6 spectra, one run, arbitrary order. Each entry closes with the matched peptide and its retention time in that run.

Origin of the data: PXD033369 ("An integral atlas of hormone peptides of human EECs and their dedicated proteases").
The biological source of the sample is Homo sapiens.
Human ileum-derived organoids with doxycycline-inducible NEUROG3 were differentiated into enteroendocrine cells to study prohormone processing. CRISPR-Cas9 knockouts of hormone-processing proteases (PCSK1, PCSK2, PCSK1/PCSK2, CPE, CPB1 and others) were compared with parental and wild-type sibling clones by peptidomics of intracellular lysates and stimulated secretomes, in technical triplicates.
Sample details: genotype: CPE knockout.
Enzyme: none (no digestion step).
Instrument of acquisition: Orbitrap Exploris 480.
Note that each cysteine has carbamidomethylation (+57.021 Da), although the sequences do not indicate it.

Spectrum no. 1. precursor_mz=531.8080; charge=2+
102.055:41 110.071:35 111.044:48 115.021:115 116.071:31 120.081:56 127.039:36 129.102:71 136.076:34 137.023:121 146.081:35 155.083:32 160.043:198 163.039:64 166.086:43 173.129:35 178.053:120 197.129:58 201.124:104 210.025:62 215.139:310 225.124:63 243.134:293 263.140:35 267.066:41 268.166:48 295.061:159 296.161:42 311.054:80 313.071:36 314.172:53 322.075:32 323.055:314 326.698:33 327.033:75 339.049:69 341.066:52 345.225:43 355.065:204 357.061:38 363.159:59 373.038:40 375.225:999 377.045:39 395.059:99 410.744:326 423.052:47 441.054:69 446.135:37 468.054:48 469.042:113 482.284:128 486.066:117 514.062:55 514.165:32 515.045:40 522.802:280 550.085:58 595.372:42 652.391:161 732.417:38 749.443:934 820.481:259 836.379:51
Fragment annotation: 102.06 a1 | 110.07 imm(H) | 155.08 int. PG | 215.14 a2 | 225.12 b2-H2O | 243.13 b2 | 268.17 int. PGL | 296.16 b3-H2O | 314.17 b3 | 326.70 y6^2 | 345.23 y3 | 375.23 y7^2 | 410.74 y8^2 | 482.28 y4 | 522.80 precursor-H2O^2 | 595.37 y5 | 652.39 y6 | 732.42 y7-NH3 | 749.44 y7 | 820.48 y8
Proposed sequence: ELAPGLHLRG, probability 0.99
Recorded at 39.9 min

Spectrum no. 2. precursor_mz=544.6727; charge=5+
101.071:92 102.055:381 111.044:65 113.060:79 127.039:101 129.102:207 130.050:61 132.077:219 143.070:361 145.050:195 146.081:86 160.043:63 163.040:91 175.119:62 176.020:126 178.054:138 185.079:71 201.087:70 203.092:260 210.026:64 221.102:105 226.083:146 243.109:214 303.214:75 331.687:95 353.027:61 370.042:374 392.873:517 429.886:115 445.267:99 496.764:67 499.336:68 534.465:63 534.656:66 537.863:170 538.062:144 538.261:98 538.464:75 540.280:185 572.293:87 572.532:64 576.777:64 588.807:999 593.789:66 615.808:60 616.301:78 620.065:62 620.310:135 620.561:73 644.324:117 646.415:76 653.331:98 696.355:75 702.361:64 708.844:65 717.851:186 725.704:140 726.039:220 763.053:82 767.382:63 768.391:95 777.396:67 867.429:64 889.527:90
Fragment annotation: 101.07 imm(Q) | 102.06 imm(E) | 175.12 y1 | 226.08 b2-NH3 | 243.11 b2 | 303.21 y2 | 331.69 y5^2 | 392.87 y10^3 | 496.76 y8^2 | 540.28 y9^2 | 588.81 y10^2 | 593.79 b11^2 | 644.32 y11-H2O^2 | 653.33 y11^2 | 708.84 y12-H2O^2 | 717.85 y12^2 | 725.70 y19^3 | 726.04 y19^3 M+1 | 767.38 y13^2 | 768.39 y20^3 | 777.40 y6 | 867.43 y15^2
Proposed sequence: NQSSQAELKEAVEEPSSKDVMEKR, probability 0.99
Recorded at 31.8 min

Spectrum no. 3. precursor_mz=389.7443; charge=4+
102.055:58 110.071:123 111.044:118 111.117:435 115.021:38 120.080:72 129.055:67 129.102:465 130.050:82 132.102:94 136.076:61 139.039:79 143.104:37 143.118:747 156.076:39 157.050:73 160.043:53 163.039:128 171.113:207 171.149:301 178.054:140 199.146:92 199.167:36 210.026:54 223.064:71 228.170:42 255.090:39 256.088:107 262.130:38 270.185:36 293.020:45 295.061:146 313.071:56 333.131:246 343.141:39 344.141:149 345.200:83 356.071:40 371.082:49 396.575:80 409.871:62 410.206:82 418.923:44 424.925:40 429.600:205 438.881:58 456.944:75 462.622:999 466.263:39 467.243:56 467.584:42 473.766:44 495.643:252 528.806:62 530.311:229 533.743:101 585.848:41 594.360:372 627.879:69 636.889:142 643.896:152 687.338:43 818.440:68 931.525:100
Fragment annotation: 102.06 imm(E) | 132.10 y1 | 143.12 a2 | 171.11 b2 | 171.15 int. VV-CO | 199.15 int. VV | 228.17 int. VK | 270.19 b3 | 345.20 y6^2 | 396.58 y10^3 | 429.60 y11^3 | 462.62 y12^3 | 466.26 y8^2 | 495.64 y13^3 | 530.31 y9^2 | 585.85 y10-NH3^2 | 594.36 y10^2 | 643.90 y11^2 | 818.44 y7 | 931.53 y8
Proposed sequence: AVVVKKIETRDGKL, probability 0.99
Recorded at 21.6 min

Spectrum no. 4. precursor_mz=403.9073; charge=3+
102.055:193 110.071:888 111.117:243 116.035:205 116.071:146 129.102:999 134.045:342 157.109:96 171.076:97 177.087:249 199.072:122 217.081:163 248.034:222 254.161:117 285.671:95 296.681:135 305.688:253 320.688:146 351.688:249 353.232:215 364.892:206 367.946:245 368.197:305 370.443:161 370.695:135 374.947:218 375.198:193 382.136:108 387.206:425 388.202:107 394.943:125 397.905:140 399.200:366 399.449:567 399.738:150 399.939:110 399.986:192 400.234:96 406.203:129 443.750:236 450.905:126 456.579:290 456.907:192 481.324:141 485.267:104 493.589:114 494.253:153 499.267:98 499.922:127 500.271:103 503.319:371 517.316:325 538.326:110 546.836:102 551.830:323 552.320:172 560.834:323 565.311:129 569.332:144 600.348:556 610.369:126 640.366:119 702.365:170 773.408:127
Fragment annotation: 102.06 imm(E) | 177.09 y2 | 254.16 b2 | 296.68 b5-H2O^2 | 305.69 b5^2 | 353.23 b3 | 397.91 precursor-H2O^3 | 481.32 b4 | 517.32 b9^2 | 551.83 b10-H2O^2 | 552.32 b10-NH3^2 | 560.83 b10^2 | 600.35 y6 | 610.37 b5
Proposed sequence: RPVKEPRGLSA, probability 0.99
Recorded at 14.7 min

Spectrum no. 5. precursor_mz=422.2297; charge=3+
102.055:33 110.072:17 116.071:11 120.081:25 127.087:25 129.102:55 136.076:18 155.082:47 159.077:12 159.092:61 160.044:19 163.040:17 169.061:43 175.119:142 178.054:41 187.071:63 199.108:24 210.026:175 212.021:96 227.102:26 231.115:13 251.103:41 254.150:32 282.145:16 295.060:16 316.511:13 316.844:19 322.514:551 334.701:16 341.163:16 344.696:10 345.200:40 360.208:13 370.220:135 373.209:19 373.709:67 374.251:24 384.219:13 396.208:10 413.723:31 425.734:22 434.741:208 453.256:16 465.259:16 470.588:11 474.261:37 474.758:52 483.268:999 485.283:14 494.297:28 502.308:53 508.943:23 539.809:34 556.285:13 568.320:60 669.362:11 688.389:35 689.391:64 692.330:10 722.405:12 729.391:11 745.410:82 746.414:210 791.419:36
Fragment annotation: 102.06 a1 | 110.07 imm(H) | 159.08 a2 | 169.06 b2-H2O | 175.12 y1 | 187.07 b2 | 199.11 int. PE-CO | 227.10 int. PE | 282.15 b3-H2O | 322.51 y8^3 | 334.70 y5^2 | 360.21 y9^3 | 370.22 y6^2 | 425.73 y7-H2O^2 | 434.74 y7^2 | 474.26 y8-H2O^2 | 474.76 y8-NH3^2 | 483.27 y8^2 | 539.81 y9^2 | 568.32 y10^2 | 722.41 y6-NH3
Proposed sequence: EGLPEASRLHR, probability 0.99
Recorded at 22.1 min

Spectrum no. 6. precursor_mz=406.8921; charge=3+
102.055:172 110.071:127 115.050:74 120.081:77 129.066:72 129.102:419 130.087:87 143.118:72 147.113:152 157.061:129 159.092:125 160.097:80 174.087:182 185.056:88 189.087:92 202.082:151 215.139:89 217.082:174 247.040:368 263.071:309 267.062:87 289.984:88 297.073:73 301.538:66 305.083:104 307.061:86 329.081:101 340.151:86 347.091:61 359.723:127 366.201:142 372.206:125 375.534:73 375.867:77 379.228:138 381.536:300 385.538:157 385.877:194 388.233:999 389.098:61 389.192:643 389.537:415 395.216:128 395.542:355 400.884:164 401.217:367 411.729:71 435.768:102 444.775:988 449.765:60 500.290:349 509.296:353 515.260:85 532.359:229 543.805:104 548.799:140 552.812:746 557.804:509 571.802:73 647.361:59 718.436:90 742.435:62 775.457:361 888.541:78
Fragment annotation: 102.06 imm(E) | 129.10 y1-H2O | 130.09 y1-NH3 | 147.11 y1 | 159.09 imm(W) | 174.09 a2 | 185.06 b2-NH3 | 189.09 int. SE-CO | 202.08 b2 | 217.08 int. SE | 359.72 y5^2 | 379.23 y6-H2O^2 | 388.23 y6^2 | 400.88 precursor-H2O^3 | 401.22 precursor-NH3^3 | 435.77 y7-H2O^2 | 444.78 y7^2 | 500.29 y8-H2O^2 | 509.30 y8^2 | 532.36 y4 | 543.81 y9-H2O^2 | 552.81 y9^2 | 718.44 y5 | 775.46 y6 | 888.54 y7
Proposed sequence: NSELGWTRKK, probability 0.99
Recorded at 17.5 min